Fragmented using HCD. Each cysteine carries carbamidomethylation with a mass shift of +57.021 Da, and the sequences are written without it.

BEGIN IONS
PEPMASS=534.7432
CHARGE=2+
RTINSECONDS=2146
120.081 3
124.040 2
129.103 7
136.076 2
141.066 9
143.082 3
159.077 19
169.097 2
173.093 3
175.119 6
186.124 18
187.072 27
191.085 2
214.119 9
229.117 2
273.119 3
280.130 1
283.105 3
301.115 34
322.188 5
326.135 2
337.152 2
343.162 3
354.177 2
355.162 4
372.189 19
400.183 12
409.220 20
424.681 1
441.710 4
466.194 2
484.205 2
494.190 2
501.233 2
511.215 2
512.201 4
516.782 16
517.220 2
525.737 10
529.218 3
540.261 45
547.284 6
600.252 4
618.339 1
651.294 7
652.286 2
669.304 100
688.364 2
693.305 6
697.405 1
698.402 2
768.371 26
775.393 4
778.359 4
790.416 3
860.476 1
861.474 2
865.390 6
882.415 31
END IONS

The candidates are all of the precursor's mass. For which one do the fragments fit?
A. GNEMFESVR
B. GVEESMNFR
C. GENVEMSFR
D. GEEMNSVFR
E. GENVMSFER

Selected: C, GENVEMSFR. Matched ions (b and y): 3 for A, 2 for B, 11 for C, 5 for D and 8 for E.

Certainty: 99%
Marked peaks:
- Imm-F, 120.08
- a_2, 159.08
- y_1, 175.12
- internal NV-CO, 186.12
- b_2, 187.07
- internal NV, 214.12
- internal VE, 229.12
- a_3, 273.12
- b_3-H2O, 283.11
- b_3, 301.12
- y_2, 322.19
- internal ENV, 343.16
- a_4, 372.19
- b_4, 400.18
- y_3, 409.22
- y_7^2, 441.71
- b_5-H2O, 511.22
- b_5-NH3, 512.20
- precursor-H2O^2, 525.74
- y_4, 540.26
- y_5-H2O, 651.29
- y_5, 669.30
- y_6, 768.37
- y_7-NH3, 865.39
- y_7, 882.42